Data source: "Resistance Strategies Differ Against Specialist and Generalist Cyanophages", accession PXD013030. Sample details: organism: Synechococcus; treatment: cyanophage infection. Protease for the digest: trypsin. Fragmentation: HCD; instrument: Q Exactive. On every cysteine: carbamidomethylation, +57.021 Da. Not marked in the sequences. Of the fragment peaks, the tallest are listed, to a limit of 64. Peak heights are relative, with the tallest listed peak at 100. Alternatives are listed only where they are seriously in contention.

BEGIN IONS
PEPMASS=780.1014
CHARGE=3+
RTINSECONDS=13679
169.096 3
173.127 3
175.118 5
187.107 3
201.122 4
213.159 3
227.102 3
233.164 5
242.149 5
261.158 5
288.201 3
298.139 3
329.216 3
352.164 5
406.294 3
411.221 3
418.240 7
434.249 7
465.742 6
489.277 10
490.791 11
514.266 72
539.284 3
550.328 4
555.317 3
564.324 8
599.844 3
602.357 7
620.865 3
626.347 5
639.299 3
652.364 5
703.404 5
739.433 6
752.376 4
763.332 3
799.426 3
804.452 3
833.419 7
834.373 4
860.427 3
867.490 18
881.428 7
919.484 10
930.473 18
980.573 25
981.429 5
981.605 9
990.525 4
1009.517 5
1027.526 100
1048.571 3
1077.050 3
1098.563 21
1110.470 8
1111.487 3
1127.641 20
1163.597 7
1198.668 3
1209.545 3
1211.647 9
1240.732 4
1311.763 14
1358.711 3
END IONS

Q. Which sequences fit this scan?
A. KSLPEAIQIFLAPPSVEELEK (confidence 99%)

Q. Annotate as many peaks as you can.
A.
- 1027.526: y(9)
- 514.266: y(9)^2
- 980.573: b(9)
- 1098.563: y(10)
- 1127.641: b(10)
- 867.490: b(8)
- 930.473: y(8)
- 1311.763: b(12)
- 490.791: b(9)^2
- 1211.647: y(11)
- 564.324: b(10)^2
- 833.419: y(7)
- 434.249: b(8)^2
- 739.433: b(7)
- 465.742: y(8)^2
- 626.347: b(6)
- 652.364: int. PEAIQI
- 261.158: int. IF
- 1009.517: y(9)-H2O
- 233.164: int. IF-CO
- 242.149: int. IQ
- 1240.732: b(11)
- 201.122: int. SL
- 539.284: int. PEAIQ
- 298.139: int. PEA
- 329.216: b(3)
- 173.127: int. SL-CO
- 1358.711: y(12)
- 169.096: int. AP
- 555.317: b(5)
- 639.299: int. PPSVEE
- 187.107: int. SV
- 227.102: int. PE
- 620.865: b(11)^2
- 411.221: int. LPEA

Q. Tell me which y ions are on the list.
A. y7, y8, y9, y10, y11 and y12.